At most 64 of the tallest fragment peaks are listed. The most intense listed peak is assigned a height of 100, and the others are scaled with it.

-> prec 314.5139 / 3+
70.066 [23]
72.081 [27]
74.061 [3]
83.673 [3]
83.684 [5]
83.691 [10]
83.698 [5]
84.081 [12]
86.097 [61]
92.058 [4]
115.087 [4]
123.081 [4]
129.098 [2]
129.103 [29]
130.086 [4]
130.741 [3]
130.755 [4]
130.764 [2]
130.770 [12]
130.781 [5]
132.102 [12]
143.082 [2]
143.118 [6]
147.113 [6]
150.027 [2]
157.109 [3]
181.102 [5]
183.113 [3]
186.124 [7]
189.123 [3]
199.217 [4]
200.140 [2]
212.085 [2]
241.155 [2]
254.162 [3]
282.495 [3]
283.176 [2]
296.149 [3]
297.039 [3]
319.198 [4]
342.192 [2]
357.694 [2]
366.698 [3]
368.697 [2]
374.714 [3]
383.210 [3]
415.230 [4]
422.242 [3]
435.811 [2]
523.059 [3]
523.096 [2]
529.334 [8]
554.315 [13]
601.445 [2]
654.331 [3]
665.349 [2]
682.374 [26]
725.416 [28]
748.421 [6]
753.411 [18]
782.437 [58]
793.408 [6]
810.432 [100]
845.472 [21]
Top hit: RPGSRQAGL
ID confidence: high
PTMs: none; Monoisotopic mass: 940.5203 Da; Mass error: -0.4 ppm; Matched intensity: 57%; Protein match: PDZ and LIM domain protein 2 (PDLIM2, Q96JY6); Protein positions: 175-183; Residues whose order the peaks leave open: R1-P2, G3-R5
Marked peaks: y1 +L = 132.102; y2 +G = 189.123; b2 +RP = 254.162; b5 +GSR = 554.315; b6 +Q = 682.374; b7 +A = 753.411; b8 +G = 810.432; b6-NH3 = 665.349; b7-NH3²⁺ = 368.697; b8-NH3 = 793.408; a7 = 725.416; a8 = 782.437; Imm-P = 70.066; Imm-L/I = 86.097

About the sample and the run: Sample organism: Homo sapiens. Frozen tumor tissue homogenized in CHAPS lysis buffer; MHC I complexes immunoprecipitated with W6/32 antibody beads, acid-eluted, peptides desalted on C18 stage tips; label-free nanoLC-MS/MS (C18, positive mode) on Q Exactive HF or Orbitrap Exploris 480. Conditions of this sample: material: lung tumor tissue; clinical group: non-small cell lung carcinoma; extract: MHC class I immunoprecipitation (W6/32), eluted peptides. Protease treatment was omitted before the peptides were measured.